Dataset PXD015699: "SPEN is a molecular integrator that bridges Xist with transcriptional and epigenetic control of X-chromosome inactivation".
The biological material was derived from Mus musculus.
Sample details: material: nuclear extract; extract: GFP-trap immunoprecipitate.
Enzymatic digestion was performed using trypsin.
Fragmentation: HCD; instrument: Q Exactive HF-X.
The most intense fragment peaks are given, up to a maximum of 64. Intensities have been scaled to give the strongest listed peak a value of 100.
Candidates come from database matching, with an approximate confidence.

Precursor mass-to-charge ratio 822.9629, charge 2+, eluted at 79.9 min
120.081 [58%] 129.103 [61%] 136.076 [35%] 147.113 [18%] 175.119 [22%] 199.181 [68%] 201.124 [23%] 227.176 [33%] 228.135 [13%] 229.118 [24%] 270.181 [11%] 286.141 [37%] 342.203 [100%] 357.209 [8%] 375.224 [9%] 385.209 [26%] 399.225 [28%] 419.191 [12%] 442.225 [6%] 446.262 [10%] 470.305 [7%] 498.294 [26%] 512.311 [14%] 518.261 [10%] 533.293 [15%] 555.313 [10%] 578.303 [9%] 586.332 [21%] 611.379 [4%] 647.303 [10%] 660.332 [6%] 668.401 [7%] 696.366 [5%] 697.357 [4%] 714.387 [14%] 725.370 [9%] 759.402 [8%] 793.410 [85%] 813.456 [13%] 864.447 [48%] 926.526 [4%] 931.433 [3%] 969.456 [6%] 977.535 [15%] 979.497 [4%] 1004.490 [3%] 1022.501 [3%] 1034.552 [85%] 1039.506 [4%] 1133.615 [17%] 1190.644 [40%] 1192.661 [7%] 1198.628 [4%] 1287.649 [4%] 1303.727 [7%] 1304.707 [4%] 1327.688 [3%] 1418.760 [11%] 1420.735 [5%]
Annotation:
342.203,b3
793.410,y7
1034.552,y10
199.181,a2
129.103,y1-H2O
864.447,y8
1190.644,y12
286.141,DLG internal
136.076,immonium Y
227.176,b2
399.225,IDLG internal
385.209,DLGV internal
229.118,ID internal
201.124,ID-CO internal
147.113,y1
1133.615,y11
533.293,y5
977.535,y9
512.311,b5
419.191,APYS internal
1418.760,y14
270.181,LGV internal
446.262,y4
518.261,PYSAV internal
647.303,PYSAVE internal
375.224,y3
668.401,b7
1303.727,y13
611.379,b6
ID: LIDLGVGLAPYSAVEK (confidence 99%)
Elemental formula: C76H125N17O23; Theoretical neutral mass: 1643.9134 Da; Precursor error: -1.3 ppm; Bonds covered: 12 of 15; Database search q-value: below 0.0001; Source protein: Lysine-specific demethylase 5B (Kdm5b, Q80Y84); Taxon: Mus musculus; Precursor neutral mass: 1643.911 Da